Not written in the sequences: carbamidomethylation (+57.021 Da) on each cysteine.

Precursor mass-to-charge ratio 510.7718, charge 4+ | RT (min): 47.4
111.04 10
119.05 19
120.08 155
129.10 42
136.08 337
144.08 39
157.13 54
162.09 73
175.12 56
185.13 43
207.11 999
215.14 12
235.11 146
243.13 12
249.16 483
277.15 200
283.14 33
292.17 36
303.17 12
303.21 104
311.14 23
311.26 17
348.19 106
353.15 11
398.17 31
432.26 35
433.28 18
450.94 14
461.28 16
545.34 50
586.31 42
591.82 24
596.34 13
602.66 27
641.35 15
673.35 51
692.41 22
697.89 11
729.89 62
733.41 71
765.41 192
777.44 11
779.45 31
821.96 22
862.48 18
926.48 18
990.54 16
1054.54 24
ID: SFYLALYKQM(ox)SFLEKR
Conf.: firm, 99%
Next best: none close
Mods: oxidation on M10
Elemental formula: C96H146N22O25S
Mass error: +1.5 ppm
Cleavages seen: 14 of 15
Taxon: Homo sapiens
Residues whose order the peaks leave open: S1-F2
Fragment assignments:
111.04 10 none
119.05 19 none
120.08 155 imm(F)
129.10 42 none
136.08 337 imm(Y)
144.08 39 none
157.13 54 int. LA-CO
162.09 73 none
175.12 56 y(1)
185.13 43 int. LA
207.11 999 a(2)
215.14 12 int. LE-CO
235.11 146 b(2)
243.13 12 int. LE
249.16 483 int. YL-CO
277.15 200 int. YL
283.14 33 int. FY-CO
292.17 36 int. YK
303.17 12 none
303.21 104 y(2)
311.14 23 int. FY
311.26 17 none
348.19 106 int. YLA
353.15 11 none
398.17 31 b(3)
432.26 35 y(3)
433.28 18 none
450.94 14 none
461.28 16 int. YLAL
545.34 50 y(4)
586.31 42 none
591.82 24 y(9)++
596.34 13 none
602.66 27 y(14)+++
641.35 15 y(10)-CH4SO++
673.35 51 y(10)++
692.41 22 y(5)
697.89 11 y(11)-CH4SO++
729.89 62 y(11)++
733.41 71 y(12)-CH4SO++
765.41 192 y(12)++
777.44 11 none
779.45 31 y(6)
821.96 22 y(13)++
862.48 18 y(7)-CH4SO
926.48 18 y(7)
990.54 16 y(8)-CH4SO
1054.54 24 y(8)

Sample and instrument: Taxon: Homo sapiens. Proteins were proteolysed with trypsin. Fragmentation: HCD.